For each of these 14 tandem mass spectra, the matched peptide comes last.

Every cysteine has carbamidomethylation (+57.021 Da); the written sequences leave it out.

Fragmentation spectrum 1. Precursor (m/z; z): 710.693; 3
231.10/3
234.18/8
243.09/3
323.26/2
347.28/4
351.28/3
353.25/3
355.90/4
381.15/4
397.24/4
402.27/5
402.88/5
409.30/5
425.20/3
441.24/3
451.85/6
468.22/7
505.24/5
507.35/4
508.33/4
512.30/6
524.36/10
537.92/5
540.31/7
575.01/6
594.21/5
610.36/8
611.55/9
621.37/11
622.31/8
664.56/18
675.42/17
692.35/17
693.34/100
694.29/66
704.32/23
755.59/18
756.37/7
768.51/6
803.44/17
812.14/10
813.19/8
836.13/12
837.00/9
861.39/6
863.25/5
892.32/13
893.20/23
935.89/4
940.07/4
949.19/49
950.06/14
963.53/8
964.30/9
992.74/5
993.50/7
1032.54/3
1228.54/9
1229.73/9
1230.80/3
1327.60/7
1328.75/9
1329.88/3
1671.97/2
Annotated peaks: [(234.18, "y2 +SK"), (347.28, "y3 +L"), (704.32, "y6 +DEL"), (803.44, "y7 +V"), (402.27, "y7++"), (451.85, "y8++ +V"), (755.59, "y13++"), (812.14, "y14++ +I"), (861.39, "y15++ +V"), (963.53, "y17++ +GF"), (409.30, "b4"), (621.37, "b6 +VI"), (768.51, "b7 +F"), (1228.54, "b11"), (1327.60, "b12 +V"), (664.56, "b12++"), (836.13, "b15++ +VDE"), (892.32, "b16++ +L"), (949.19, "b17++ +L"), (507.35, "y9-H2O++"), (940.07, "b17-H2O++"), (381.15, "a4")]
Best candidate: GFGFVIFDSEEVVDELLSK
Match confidence: 0.99
Modifications: none
Observed mass: 2129.057 Da

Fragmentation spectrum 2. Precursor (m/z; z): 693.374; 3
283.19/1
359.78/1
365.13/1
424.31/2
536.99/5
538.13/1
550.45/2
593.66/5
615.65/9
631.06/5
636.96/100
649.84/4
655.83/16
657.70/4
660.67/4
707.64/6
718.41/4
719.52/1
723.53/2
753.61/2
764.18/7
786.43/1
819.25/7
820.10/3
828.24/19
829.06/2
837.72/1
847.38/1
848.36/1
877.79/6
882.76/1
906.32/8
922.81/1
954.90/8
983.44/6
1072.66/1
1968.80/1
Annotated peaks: [(718.41, "y6"), (847.38, "y7 +E"), (1072.66, "y9 +PK"), (536.99, "y9++"), (593.66, "y10++ +L"), (657.70, "y11++ +E"), (707.64, "y12++ +V"), (764.18, "y13++ +I"), (828.24, "y14++ +Q"), (877.79, "y15++ +V"), (906.32, "y16++ +G"), (954.90, "y17++ +P"), (636.96, "y17+++"), (983.44, "y18++ +G"), (655.83, "y18+++"), (424.31, "b5"), (819.25, "y14-H2O++"), (719.52, "y6 isotope")]
Best candidate: IGPGVQIVELPKEPQNM[+15.9949]GR
Match confidence: 0.99
Modifications: oxidation on M17
Observed mass: 2077.100 Da

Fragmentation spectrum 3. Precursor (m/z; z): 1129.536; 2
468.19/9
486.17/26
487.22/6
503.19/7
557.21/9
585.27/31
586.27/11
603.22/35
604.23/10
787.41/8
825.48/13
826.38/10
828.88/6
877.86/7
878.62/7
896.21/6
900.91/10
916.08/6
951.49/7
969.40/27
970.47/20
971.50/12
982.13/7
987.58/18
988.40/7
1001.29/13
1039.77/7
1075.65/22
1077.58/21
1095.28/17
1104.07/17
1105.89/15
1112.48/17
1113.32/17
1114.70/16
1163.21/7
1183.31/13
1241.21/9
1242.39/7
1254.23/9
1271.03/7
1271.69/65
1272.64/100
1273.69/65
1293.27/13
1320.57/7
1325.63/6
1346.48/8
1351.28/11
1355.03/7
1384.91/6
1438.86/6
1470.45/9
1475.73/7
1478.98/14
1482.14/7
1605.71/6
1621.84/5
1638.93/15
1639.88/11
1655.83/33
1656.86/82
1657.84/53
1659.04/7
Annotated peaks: [(825.48, "y8"), (1075.65, "y10 +SY"), (1271.69, "y12 +PV"), (1384.91, "y13 +I"), (1655.83, "y16 +PSS"), (877.86, "y17++ +V"), (603.22, "b6"), (787.41, "b8 +PS"), (987.58, "b10 +SI"), (1638.93, "y16-NH3"), (486.17, "b5-H2O"), (585.27, "b6-H2O"), (969.40, "b10-H2O"), (604.23, "b6 isotope"), (1639.88, "y16-NH3 isotope")]
Best candidate: [-17.0265]-QM[+15.9949]SGTVPSSIPVSYGSFQGTTK
Match confidence: 0.90
Modifications: cyclisation to pyroglutamate on the N-terminus and oxidation on M2
Observed mass: 2257.057 Da

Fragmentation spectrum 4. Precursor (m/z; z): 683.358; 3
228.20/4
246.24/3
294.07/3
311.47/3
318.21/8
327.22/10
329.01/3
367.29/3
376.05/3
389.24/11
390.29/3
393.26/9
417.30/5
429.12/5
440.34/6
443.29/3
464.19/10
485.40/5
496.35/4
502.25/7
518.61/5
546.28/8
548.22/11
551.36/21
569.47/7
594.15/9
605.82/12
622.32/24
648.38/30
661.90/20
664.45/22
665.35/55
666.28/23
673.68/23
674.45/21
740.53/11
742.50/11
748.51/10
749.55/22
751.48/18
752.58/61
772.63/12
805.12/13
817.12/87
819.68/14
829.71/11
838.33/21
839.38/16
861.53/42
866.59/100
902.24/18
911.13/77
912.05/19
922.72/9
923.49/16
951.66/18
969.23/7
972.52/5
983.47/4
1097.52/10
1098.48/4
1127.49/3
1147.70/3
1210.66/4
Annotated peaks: [(246.24, "y2 +VK"), (393.26, "y3 +M[+15.9949]"), (464.19, "y4 +A"), (551.36, "y5 +S"), (622.32, "y6 +A"), (751.48, "y7 +E"), (838.33, "y8 +S"), (805.12, "y15++"), (861.53, "y16++ +L"), (911.13, "y17++ +V"), (327.22, "b3 +NIV"), (440.34, "b4 +L"), (569.47, "b5 +E"), (485.40, "b9++"), (1097.52, "b10 +Q"), (1210.66, "b11 +I"), (605.82, "b11++"), (749.55, "b14++ +SEA"), (819.68, "b16-H2O++"), (740.53, "y14++ or b14-H2O++"), (902.24, "b17++ or y17-H2O++"), (951.66, "y9 or b18++"), (1098.48, "b10 isotope")]
Best candidate: NIVLEGTLEQISEASAM[+15.9949]VK
Match confidence: 0.99
Modifications: oxidation on M17
Observed mass: 2047.052 Da

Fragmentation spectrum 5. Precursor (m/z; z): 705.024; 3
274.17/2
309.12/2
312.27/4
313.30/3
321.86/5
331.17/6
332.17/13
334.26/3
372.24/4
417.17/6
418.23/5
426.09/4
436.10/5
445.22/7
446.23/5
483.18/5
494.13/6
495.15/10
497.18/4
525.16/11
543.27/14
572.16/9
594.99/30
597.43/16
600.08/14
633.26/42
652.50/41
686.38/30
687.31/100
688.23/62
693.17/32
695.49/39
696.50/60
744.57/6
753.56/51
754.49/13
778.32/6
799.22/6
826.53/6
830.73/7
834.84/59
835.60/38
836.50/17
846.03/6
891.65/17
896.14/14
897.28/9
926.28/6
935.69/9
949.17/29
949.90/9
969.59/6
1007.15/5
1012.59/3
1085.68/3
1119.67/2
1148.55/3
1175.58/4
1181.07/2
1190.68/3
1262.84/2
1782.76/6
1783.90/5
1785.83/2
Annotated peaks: [(331.17, "y2 +RR"), (321.86, "y5++ +PVD"), (1175.58, "y10"), (652.50, "y11++ +K"), (753.56, "y13++ +SD"), (891.65, "y15++ +LY"), (594.99, "y15+++"), (949.17, "y16++ +D"), (633.26, "y16+++"), (332.17, "b3 +TDD"), (445.22, "b4 +L"), (695.49, "b6 +YS"), (1782.76, "b16"), (744.57, "y13-H2O++"), (417.17, "a4"), (834.84, "y14++ or b15++"), (1783.90, "b16 isotope")]
Best candidate: TDDLYSDKLSGYIPVDRR
Match confidence: 0.99
Modifications: none
Observed mass: 2112.050 Da

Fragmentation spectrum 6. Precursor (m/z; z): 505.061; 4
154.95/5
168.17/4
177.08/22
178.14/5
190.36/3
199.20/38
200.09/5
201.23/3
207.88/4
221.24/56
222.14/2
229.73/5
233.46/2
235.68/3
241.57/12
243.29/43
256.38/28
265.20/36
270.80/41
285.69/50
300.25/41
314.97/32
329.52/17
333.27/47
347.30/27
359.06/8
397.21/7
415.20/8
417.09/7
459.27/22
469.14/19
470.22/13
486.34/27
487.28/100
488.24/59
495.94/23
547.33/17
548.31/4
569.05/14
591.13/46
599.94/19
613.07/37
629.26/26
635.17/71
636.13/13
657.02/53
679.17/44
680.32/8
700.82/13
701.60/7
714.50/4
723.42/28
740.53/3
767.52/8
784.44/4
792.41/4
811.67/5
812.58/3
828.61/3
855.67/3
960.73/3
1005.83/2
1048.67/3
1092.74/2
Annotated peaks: [(333.27, "y9+++"), (547.33, "y10++ +P"), (487.28, "b4"), (469.14, "b4-H2O"), (792.41, "b7-H2O"), (459.27, "a4")]
Best candidate: LCNVILPNPKVISLPLVK
Match confidence: 0.90
Modifications: only the fixed ones
Observed mass: 2016.215 Da

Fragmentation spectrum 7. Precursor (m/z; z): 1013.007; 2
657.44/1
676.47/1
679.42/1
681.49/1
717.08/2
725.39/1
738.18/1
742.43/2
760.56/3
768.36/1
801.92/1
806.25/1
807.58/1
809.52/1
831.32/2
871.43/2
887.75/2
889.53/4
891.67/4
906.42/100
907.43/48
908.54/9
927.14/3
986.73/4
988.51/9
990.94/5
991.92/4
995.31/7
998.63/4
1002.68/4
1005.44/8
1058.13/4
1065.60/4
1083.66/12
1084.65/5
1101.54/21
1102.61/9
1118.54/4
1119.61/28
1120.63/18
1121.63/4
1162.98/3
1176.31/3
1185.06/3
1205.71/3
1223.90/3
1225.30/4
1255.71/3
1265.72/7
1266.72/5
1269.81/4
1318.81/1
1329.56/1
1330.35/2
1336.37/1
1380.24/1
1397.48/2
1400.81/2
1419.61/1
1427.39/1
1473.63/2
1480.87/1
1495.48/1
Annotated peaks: [(906.42, "y8"), (1005.44, "y9 +V"), (1118.54, "y10 +L"), (1265.72, "y11 +F"), (1119.61, "b10"), (988.51, "y9-NH3"), (1101.54, "b10-H2O or y10-NH3"), (1120.63, "b10 isotope"), (1266.72, "y11 isotope")]
Best candidate: LDDTTTLFLVPPSDFSEK
Match confidence: 0.90
Modifications: none
Observed mass: 2023.999 Da

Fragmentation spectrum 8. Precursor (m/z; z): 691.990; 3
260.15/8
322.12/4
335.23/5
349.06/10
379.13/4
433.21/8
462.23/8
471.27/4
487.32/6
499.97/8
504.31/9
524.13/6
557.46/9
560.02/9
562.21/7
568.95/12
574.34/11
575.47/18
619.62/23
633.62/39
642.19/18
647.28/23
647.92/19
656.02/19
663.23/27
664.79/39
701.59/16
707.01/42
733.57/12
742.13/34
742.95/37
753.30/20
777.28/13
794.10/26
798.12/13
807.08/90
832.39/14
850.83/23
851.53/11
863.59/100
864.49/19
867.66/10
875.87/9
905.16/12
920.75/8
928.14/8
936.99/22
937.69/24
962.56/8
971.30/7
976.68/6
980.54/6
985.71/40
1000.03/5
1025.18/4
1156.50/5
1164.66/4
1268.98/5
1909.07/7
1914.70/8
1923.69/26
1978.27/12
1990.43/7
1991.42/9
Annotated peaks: [(433.21, "y4"), (504.31, "y5 +A"), (575.47, "y6 +A"), (851.53, "y8 +FE"), (568.95, "y10++ +RE"), (633.62, "y11++ +E"), (707.01, "y12++ +F"), (742.13, "y13++ +A"), (807.08, "y14++ +E"), (863.59, "y15++ +L"), (936.99, "y16++ +M[+15.9949]"), (349.06, "b3 +NSM[+15.9949]"), (462.23, "b4 +L"), (487.32, "y5-NH3"), (962.56, "y9-H2O"), (560.02, "y10-H2O++"), (733.57, "y13-H2O++"), (798.12, "y14-H2O++"), (928.14, "y16-H2O++"), (574.34, "b5-NH3"), (777.28, "b13-H2O++ or b13-NH3++")]
Best candidate: NSM[+15.9949]LEAFEREFEAATNAK
Match confidence: 0.99
Modifications: oxidation on M3
Observed mass: 2072.948 Da

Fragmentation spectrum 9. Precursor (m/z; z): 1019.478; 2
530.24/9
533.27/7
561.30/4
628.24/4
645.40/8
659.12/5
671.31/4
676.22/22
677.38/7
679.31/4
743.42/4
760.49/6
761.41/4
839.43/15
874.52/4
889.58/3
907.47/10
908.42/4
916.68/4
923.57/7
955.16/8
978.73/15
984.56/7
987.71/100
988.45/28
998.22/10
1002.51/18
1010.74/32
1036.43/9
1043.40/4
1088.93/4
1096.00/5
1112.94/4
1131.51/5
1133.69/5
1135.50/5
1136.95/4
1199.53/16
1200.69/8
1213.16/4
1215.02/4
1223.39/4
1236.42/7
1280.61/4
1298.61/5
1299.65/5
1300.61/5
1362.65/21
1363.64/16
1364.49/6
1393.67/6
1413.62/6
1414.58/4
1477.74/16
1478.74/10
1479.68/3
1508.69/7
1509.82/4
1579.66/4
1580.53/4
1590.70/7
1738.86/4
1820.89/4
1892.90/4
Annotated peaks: [(530.24, "y5"), (645.40, "y6 +D"), (760.49, "y7 +D"), (907.47, "y8 +M[+15.9949]"), (1036.43, "y9 +E"), (1199.53, "y10 +Y"), (1362.65, "y11 +Y"), (1477.74, "y12 +D"), (1590.70, "y13 +I"), (561.30, "b5"), (676.22, "b6 +D"), (839.43, "b7 +Y"), (1002.51, "b8 +Y"), (1131.51, "b9 +E"), (1393.67, "b11 +M[+15.9949]D"), (1508.69, "b12 +D"), (1579.66, "b13 +A"), (1820.89, "b15 +LQ"), (743.42, "y7-NH3"), (1892.90, "y16-NH3"), (984.56, "b8-H2O"), (533.27, "a5"), (1010.74, "prec-H2O++"), (677.38, "b6 isotope"), (908.42, "y8 isotope"), (1200.69, "y10 isotope"), (1363.64, "y11 isotope"), (1478.74, "y12 isotope"), (1509.82, "b12 isotope"), (1580.53, "b13 isotope")]
Best candidate: KTAFIDYYEM[+15.9949]DDALQAK
Match confidence: 0.99
Modifications: oxidation on M10
Observed mass: 2036.941 Da

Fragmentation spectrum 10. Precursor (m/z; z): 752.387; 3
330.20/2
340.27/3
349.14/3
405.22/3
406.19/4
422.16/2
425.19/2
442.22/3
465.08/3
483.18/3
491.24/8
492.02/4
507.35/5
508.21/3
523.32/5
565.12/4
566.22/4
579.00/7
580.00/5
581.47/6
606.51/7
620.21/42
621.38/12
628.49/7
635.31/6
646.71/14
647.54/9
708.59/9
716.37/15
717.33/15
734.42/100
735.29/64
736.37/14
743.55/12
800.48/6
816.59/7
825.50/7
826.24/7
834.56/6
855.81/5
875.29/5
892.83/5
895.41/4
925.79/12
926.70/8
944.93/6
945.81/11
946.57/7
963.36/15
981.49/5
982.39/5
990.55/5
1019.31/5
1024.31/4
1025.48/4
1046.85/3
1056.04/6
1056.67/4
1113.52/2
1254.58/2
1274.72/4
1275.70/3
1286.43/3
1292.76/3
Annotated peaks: [(349.14, "y3 +MAK"), (406.19, "y4 +G"), (507.35, "y5 +T"), (606.51, "y6 +V"), (834.56, "y8 +EV"), (981.49, "y9 +F"), (1292.76, "y12 +PTI"), (646.71, "y12++"), (635.31, "b5"), (963.36, "b8 +NDV"), (581.47, "b10++ +PT"), (1274.72, "b11 +I"), (925.79, "b16++"), (1275.70, "b11 isotope")]
Best candidate: LFNM[+15.9949]INDVPTIFEVVTGMAK
Match confidence: 0.90
Modifications: oxidation on M4
Observed mass: 2254.139 Da

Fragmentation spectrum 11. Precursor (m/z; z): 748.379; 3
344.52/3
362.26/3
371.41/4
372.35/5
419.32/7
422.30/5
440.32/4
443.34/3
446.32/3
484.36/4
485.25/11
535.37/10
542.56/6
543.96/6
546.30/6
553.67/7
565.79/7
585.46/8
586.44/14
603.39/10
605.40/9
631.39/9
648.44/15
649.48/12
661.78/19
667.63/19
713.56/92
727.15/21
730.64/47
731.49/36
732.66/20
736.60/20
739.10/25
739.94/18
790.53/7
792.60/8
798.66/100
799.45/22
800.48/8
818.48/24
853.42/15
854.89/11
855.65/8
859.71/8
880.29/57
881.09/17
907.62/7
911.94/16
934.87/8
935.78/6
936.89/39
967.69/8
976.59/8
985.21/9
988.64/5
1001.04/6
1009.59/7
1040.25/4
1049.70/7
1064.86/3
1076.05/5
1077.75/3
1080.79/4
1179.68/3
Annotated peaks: [(422.30, "y3 +SCR"), (535.37, "y4 +L"), (648.44, "y5 +L"), (790.53, "y7 +AA"), (713.56, "y13++"), (880.29, "y16++ +YGL"), (936.89, "y17++ +L"), (667.63, "y18+++ +Q"), (372.35, "b3 +GWQ"), (485.25, "b4 +L"), (818.48, "b7 +YGL"), (854.89, "b16++"), (911.94, "b17++ +L"), (631.39, "b5-NH3 or y5-NH3"), (798.66, "y15++ or b15++")]
Best candidate: GWQLYGLPCAHAVAALLSCR
Match confidence: 0.90
Modifications: only the fixed ones
Observed mass: 2242.115 Da

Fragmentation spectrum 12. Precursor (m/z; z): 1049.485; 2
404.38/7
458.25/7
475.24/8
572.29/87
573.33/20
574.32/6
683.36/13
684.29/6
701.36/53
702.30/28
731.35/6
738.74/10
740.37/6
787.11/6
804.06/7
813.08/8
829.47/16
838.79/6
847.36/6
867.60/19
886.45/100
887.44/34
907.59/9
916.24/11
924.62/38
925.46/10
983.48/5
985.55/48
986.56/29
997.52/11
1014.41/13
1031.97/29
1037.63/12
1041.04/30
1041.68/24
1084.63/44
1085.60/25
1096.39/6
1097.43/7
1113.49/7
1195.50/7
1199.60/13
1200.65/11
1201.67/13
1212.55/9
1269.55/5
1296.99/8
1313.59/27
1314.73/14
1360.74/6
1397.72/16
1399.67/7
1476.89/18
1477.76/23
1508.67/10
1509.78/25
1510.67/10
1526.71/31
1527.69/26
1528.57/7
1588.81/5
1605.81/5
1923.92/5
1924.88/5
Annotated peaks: [(572.29, "y4"), (701.36, "y5 +E"), (829.47, "y6 +K"), (886.45, "y7 +G"), (985.55, "y8 +V"), (1084.63, "y9 +V"), (1199.60, "y10 +D"), (1313.59, "y11 +N"), (1476.89, "y12 +Y"), (838.79, "y14++ +AE"), (867.60, "y15++ +G"), (924.62, "y16++ +N"), (1014.41, "b9"), (1113.49, "b10 +V"), (1212.55, "b11 +V"), (1269.55, "b12 +G"), (1397.72, "b13 +K"), (1526.71, "b14 +E"), (1923.92, "b17 +PNW"), (458.25, "y3-NH3"), (683.36, "y5-H2O"), (1588.81, "y13-NH3"), (404.38, "b4-H2O"), (1096.39, "b10-NH3"), (1195.50, "b11-NH3"), (1508.67, "b14-H2O"), (475.24, "y3 or b5-H2O"), (573.33, "y4 isotope"), (702.30, "y5 isotope"), (887.44, "y7 isotope"), (986.56, "y8 isotope"), (1085.60, "y9 isotope"), (1200.65, "y10 isotope"), (1314.73, "y11 isotope"), (1527.69, "b14 isotope"), (1924.88, "b17 isotope")]
Best candidate: SYNGAEYNDVVGKEPNWR
Match confidence: 0.99
Modifications: none
Observed mass: 2096.955 Da

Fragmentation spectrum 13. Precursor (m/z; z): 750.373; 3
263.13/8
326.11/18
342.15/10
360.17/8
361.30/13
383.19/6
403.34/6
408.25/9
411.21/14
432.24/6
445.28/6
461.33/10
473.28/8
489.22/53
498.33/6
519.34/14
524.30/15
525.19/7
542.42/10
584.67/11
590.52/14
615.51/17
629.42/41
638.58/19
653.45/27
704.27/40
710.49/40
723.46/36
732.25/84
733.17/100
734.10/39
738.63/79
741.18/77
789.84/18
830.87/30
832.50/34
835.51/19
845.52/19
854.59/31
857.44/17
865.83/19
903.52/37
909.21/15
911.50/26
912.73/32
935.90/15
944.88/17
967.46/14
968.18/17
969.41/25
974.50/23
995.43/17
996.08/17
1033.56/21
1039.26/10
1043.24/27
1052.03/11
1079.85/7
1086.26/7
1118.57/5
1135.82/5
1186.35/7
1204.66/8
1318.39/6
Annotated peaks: [(361.30, "y3 +TIK"), (432.24, "y4 +A"), (519.34, "y5 +S"), (590.52, "y6 +A"), (704.27, "y7 +N"), (832.50, "y8 +Q"), (903.52, "y9 +A"), (974.50, "y10 +A"), (789.84, "y17++"), (854.59, "y18++ +E"), (967.46, "y20++ +LL"), (542.42, "b4"), (1204.66, "b11"), (638.58, "b12++ +A"), (830.87, "b16++"), (865.83, "b17++ +A"), (944.88, "b19++ +SA"), (995.43, "b20++ +T"), (845.52, "y18-H2O++"), (411.21, "b3-H2O"), (524.30, "b4-H2O"), (629.42, "b12-H2O++"), (935.90, "b19-H2O++"), (1043.24, "b21-H2O++"), (525.19, "b4-H2O isotope")]
Best candidate: EWLLESNASSSAAAQNASATIK
Match confidence: 0.99
Modifications: none
Observed mass: 2248.097 Da

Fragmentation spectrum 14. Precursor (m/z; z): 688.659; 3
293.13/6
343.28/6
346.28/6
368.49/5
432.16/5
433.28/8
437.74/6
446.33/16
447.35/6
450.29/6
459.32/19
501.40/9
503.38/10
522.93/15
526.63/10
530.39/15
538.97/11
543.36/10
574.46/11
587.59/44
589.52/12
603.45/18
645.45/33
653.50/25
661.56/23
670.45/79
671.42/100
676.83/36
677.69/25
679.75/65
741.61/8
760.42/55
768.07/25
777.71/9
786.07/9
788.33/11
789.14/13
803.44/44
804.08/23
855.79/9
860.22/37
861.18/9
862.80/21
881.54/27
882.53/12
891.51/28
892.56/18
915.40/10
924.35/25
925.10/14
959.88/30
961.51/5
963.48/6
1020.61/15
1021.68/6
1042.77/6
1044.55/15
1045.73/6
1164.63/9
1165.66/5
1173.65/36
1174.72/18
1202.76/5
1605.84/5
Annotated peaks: [(891.51, "y8"), (446.33, "y8++"), (1605.84, "y14"), (803.44, "y14++"), (459.32, "b4"), (1173.65, "b10"), (587.59, "b10++"), (789.14, "b14++"), (959.88, "b17++ +LDL"), (501.40, "y9-H2O++"), (760.42, "y7 or b13++"), (892.56, "y8 isotope"), (1174.72, "b10 isotope")]
Best candidate: DVDECETPVKMSQGLDLK
Match confidence: 0.90
Modifications: only the fixed ones
Observed mass: 2062.955 Da

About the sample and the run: The sample is from Arabidopsis thaliana. Enzymatic digestion was performed using trypsin. These spectra were measured on LTQ Orbitrap Velos. Fragment m/z values are accurate only to about 0.5.